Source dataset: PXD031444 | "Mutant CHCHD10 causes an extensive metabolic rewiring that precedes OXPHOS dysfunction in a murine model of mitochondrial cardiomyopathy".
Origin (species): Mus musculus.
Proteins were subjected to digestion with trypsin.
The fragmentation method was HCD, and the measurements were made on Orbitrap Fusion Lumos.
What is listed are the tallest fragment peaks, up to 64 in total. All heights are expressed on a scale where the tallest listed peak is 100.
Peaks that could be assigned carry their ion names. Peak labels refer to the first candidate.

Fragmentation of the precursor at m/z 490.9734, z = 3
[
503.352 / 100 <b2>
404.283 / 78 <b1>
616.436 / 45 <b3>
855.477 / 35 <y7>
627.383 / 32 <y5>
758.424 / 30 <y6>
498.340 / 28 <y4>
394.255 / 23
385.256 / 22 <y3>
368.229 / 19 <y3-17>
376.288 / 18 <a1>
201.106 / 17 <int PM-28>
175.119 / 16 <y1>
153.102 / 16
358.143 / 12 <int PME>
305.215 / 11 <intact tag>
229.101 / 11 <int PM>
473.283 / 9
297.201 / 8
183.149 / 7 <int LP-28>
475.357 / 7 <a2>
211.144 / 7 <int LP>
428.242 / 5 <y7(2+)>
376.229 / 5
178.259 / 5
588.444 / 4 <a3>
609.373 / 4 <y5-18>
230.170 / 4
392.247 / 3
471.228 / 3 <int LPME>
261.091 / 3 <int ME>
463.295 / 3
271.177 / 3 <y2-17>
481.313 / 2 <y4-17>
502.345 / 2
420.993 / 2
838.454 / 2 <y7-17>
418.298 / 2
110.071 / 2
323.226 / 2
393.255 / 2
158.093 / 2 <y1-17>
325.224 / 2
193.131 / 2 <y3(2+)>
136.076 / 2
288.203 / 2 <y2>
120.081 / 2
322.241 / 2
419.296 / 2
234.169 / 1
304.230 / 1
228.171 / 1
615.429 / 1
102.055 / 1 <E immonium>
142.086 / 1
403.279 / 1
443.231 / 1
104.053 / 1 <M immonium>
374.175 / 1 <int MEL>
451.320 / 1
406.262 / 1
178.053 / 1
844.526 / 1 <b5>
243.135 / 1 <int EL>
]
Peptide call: [+304.2071]-VVLPMELPIR - secure, 99%
Modifications: a TMTpro tag on the N-terminus
Chemical formula: C62[13C]7H120N14[15N]2O16S
Theoretical neutral mass: 1469.8964 Da
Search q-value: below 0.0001
Observed mass: 1469.898 Da